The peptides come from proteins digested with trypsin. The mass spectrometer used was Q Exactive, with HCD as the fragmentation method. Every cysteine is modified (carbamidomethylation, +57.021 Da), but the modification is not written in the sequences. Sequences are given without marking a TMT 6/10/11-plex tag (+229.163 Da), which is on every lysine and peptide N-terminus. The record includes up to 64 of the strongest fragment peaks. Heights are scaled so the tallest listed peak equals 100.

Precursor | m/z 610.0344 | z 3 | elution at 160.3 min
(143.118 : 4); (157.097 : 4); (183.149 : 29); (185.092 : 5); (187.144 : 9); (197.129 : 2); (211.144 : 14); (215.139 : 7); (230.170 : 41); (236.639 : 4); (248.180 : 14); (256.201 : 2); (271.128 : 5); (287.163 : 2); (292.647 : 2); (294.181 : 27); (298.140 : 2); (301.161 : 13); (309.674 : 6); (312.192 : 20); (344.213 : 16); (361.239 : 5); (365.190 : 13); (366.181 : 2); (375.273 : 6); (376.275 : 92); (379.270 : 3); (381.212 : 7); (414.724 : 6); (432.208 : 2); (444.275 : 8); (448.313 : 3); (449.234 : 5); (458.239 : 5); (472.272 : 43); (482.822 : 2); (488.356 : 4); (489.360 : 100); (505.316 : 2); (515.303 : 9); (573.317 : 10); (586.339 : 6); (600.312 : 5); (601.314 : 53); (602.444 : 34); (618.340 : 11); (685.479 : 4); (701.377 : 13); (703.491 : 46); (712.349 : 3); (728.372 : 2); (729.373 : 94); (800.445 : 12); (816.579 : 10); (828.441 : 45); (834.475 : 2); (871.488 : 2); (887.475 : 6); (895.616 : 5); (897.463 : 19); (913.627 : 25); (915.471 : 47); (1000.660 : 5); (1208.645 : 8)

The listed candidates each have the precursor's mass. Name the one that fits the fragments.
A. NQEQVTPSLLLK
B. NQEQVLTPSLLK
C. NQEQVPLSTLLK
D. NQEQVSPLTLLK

D (NQEQVSPLTLLK).

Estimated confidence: 99%
Identified fragments:
mz,ion
157.097,internal SP-CO
183.149,internal PL-CO
185.092,internal SP
187.144,internal LT-CO
197.129,internal LT-H2O
211.144,internal PL
215.139,internal LT
230.170,cleaved tag
294.181,internal PLT-H2O
312.192,internal PLT
344.213,b1
376.275,y1
444.275,a2
448.313,y6-H2O++
472.272,b2
489.360,y2
573.317,a3
601.314,b3
602.444,y3
685.479,y4-H2O
701.377,a4
703.491,y4
712.349,b4-NH3
729.373,b4
800.445,a5
816.579,y5
828.441,b5
887.475,a6
895.616,y6-H2O
897.463,b6-H2O
913.627,y6
915.471,b6
1000.660,y7
1208.645,b9-H2O